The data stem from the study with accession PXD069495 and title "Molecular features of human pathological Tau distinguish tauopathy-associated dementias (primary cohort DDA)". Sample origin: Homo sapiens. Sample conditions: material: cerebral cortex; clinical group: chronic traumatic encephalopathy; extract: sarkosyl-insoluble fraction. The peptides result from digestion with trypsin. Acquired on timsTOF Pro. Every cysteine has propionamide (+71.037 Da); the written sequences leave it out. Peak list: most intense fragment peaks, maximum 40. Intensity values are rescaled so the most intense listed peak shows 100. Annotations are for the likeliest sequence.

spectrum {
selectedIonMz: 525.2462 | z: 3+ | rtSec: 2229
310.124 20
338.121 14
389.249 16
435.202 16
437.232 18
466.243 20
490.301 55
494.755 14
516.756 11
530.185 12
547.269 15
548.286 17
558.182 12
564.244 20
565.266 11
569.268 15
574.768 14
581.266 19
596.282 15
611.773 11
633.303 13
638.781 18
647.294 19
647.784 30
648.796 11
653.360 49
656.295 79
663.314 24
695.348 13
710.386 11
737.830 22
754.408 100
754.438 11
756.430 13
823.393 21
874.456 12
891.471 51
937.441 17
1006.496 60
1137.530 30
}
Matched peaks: 754.408 is y6, 656.295 is y10²⁺, 1006.496 is y8, 490.301 is y4, 891.471 is y7, 653.360 is y5, 647.784 is y10-NH3²⁺, 1137.530 is y9, 737.830 is y11²⁺, 647.294 is y10-H2O²⁺, 437.232 is y7-H2O²⁺, 389.249 is y3, 569.268 is y9²⁺, 494.755 is y8-H2O²⁺, 874.456 is y7-NH3, 558.182 is int. CMDH
Match: VYCMDHTYTTIR (prob. 99%)
Mods: only the fixed ones | Chemical formula: C68H104N18O21S2 | Calculated monoisotopic mass: 1572.7065 Da | Mass error: +6.5 ppm | Bonds covered: 9 of 11 | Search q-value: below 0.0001 | Protein match: Rap guanine nucleotide exchange factor 4 (RAPGEF4, Q8WZA2) | Organism: Homo sapiens | Residues whose order the peaks leave open: T10-R12